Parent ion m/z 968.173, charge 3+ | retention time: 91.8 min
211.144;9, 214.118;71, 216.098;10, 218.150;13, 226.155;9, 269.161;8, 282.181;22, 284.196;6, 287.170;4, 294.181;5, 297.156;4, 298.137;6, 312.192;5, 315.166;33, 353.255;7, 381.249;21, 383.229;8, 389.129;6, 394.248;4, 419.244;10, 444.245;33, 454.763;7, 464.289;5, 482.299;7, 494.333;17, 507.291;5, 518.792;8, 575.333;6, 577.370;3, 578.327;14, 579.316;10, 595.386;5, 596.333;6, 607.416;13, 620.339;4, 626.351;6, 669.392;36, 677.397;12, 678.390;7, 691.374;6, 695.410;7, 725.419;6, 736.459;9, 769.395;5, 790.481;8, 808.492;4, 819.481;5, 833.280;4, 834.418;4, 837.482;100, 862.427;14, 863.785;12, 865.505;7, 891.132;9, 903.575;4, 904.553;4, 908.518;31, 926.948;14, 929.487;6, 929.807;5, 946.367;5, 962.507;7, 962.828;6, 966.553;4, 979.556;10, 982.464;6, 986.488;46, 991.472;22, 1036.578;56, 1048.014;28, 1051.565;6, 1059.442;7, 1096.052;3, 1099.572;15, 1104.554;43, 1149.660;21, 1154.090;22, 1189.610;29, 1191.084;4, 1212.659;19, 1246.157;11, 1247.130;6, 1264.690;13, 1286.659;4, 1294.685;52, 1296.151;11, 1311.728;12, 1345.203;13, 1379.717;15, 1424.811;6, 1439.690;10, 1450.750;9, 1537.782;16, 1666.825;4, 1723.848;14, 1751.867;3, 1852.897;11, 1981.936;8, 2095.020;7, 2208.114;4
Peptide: VNTPIAVLLEEGESADDIGAAPAPKPEAK
ID confidence: secure
Other possibilities: none in contention
Formula: C127H208N32O45
Monoisotopic mass: 2901.4971 Da
Matched intensity: 77%
Cleavages seen: 23 of 28
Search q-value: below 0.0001
Species: Paracoccus denitrificans
Measured neutral mass: 2901.497 Da
Explained peaks: int PI 211.144 | b2 214.118 | int NT 216.098 | y2 218.150 | int PK 226.155 | int PIA 282.181 | int IAV 284.196 | a3 287.170 | int TPI-H2O 294.181 | b3-H2O 297.156 | b3-NH3 298.137 | int TPI 312.192 | b3 315.166 | int PIAV 381.249 | int TPIA 383.229 | int SADD 389.129 | y8^2 419.244 | y4 444.245 | y9^2 454.763 | int PIAVL 494.333 | b5-H2O 507.291 | y11^2 518.792 | y12^2 575.333 | b6-H2O 578.327 | b6-NH3 579.316 | int PIAVLL 607.416 | int PAPKPE 620.339 | y6 669.392 | b7-H2O 677.397 | b7 695.410 | y16^2 769.395 | b8-H2O 790.481 | b8 808.492 | y8 837.482 | y18^2 862.427 | b9-NH3 904.553 | y9 908.518 | y19^2 926.948 | y10 979.556 | y20-H2O^2 982.464 | y20^2 991.472 | y11 1036.578 | y21^2 1048.014 | y22^2 1104.554 | y12 1149.660 | y23^2 1154.090 | y24^2 1189.610 | y25^2 1246.157 | y13 1264.690 | y26^2 1294.685 | y27^2 1345.203 | y14 1379.717 | y15 1450.750 | y16 1537.782 | y17 1666.825 | y18 1723.848 | y19 1852.897 | y20 1981.936 | y21 2095.020 | y22 2208.114

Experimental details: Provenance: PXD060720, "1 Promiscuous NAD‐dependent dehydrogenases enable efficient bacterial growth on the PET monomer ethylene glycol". Source organism: Paracoccus denitrificans SD1. Recorded for this sample: material: cells. Digestion protease: trypsin. Recorded with HCD fragmentation (instrument: Orbitrap Exploris 480).